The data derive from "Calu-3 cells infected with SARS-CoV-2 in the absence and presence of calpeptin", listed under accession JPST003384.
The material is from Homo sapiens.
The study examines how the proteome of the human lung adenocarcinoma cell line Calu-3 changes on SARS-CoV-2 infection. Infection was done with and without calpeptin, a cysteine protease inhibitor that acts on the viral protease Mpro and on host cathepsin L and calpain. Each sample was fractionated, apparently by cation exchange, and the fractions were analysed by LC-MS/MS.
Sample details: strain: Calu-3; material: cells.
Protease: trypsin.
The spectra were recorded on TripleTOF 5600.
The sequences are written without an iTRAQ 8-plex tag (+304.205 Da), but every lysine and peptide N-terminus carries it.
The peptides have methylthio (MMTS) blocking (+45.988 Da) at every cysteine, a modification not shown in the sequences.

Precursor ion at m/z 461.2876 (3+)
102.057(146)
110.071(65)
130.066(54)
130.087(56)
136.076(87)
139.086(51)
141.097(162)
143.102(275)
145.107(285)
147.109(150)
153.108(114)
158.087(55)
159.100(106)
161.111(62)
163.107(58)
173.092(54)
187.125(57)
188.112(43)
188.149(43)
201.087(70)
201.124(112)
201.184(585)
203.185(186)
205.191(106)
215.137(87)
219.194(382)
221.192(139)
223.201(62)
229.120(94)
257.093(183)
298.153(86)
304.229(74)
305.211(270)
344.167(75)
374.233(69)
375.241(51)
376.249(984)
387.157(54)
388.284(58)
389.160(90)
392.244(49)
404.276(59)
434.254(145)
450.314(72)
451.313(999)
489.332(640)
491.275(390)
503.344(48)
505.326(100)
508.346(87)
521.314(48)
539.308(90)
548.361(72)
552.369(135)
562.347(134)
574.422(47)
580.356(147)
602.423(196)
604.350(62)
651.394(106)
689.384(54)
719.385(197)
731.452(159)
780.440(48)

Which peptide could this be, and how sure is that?
ALIEAEK
P(correct): 0.98

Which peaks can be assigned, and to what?
y1 +K at 451.313 | y2 +E at 580.356 | y3 +A at 651.394 | y4 +E at 780.440 | b1 +A at 376.249 | b2 +L at 489.332 | b3 +I at 602.423 | b4 +E at 731.452 | y2-H2O at 562.347 | a3 at 574.422 | intact tag at 305.211

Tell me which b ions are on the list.
b1, b2, b3 and b4.

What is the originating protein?
Erlin-2 (ERLIN2, O94905), residues 214 to 220; number of other genes with the same peptide: 1.

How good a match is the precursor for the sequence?
Error in ppm: -2.0 (calculated m/z 461.2885).